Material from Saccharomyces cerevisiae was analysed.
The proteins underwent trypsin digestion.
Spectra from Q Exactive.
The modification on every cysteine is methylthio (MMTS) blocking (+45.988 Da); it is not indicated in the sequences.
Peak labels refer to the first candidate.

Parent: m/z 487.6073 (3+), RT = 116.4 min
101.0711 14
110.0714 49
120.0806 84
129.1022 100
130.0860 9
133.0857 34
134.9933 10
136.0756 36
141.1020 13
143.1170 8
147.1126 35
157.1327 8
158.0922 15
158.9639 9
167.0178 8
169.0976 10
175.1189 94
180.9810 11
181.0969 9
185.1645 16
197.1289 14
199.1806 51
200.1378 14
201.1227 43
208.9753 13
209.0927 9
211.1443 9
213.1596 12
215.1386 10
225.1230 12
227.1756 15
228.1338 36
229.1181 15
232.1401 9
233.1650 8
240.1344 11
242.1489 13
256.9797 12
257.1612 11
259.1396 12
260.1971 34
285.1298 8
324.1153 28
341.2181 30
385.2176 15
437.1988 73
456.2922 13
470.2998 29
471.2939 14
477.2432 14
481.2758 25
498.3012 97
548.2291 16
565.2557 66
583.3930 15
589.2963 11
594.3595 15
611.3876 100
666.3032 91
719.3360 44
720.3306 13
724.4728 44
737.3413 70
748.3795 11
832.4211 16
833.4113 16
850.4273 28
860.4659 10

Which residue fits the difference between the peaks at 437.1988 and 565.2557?
Observed 128.0569, residue mass 128.0586, matched to glutamine (Q).

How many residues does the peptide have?
12 amino acid residues.

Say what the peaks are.
y_1 = 175.1189 | y_2 = 324.1153 | y_3 = 437.1988 | y_4 = 565.2557 | y_5 = 666.3032 | y_6 = 737.3413 | y_7 = 850.4273 | b_2 = 257.1612 | b_3 = 385.2176 | b_4 = 498.3012 | b_5 = 611.3876 | b_6 = 724.4728 | y_1-NH3 = 158.0922 | y_4-NH3 = 548.2291 | y_6-H2O = 719.3360 | y_7-H2O = 832.4211 | y_7-NH3 = 833.4113 | b_2-NH3 = 240.1344 | b_2-H2O^2 = 120.0806 | b_4-NH3 = 481.2758 | b_5-NH3 = 594.3595 | a_5 = 583.3930 | IL-CO internal = 199.1806 | IL internal = 227.1756 | QI internal = 242.1489 | imm. Q = 101.0711

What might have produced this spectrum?
1) KQQILLATQLCR | very strong

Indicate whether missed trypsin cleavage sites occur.
The number of missed sites is 1: after K1.